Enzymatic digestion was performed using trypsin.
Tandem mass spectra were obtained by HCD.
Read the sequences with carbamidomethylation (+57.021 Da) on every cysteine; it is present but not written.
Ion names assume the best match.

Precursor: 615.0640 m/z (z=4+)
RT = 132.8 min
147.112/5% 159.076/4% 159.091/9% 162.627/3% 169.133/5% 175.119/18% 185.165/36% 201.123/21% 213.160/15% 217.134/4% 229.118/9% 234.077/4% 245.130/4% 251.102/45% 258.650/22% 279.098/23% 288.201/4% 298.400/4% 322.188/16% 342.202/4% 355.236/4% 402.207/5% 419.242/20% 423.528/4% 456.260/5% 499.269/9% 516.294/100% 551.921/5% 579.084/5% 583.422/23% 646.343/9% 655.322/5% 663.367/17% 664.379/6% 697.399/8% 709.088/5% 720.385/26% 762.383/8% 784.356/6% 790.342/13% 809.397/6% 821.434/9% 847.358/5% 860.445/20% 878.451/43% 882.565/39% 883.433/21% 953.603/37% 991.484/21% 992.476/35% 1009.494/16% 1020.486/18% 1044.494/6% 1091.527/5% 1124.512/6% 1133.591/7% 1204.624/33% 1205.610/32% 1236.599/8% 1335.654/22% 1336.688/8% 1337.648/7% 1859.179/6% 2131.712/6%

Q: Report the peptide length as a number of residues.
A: Length: 22 residues.

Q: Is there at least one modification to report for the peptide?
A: No reportable modification.

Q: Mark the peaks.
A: internal GT (159.076); y1 (175.119); a2 (185.165); internal VE-CO (201.123); b2 (213.160); internal VE (229.118); internal MI (245.130); y4²⁺ (258.650); y2 (322.188); b3 (342.202); y3-NH3 (402.207); y3 (419.242); y4-NH3 (499.269); y4 (516.294); y5-NH3 (646.343); y5 (663.367); y6 (720.385); y7 (821.434); y8-H2O (860.445); y8 (878.451); y9-H2O (991.484); y9-NH3 (992.476); y9 (1009.494); b9 (1020.486); b10 (1133.591); b11 (1204.624); y11-NH3 (1236.599); b12 (1335.654)

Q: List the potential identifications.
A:
#1 IVETPHEVDLAMIMGTGFPPFR | 99%

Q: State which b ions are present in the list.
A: b2, b3, b9, b10, b11 and b12.

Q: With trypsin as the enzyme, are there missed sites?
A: No missed cleavages.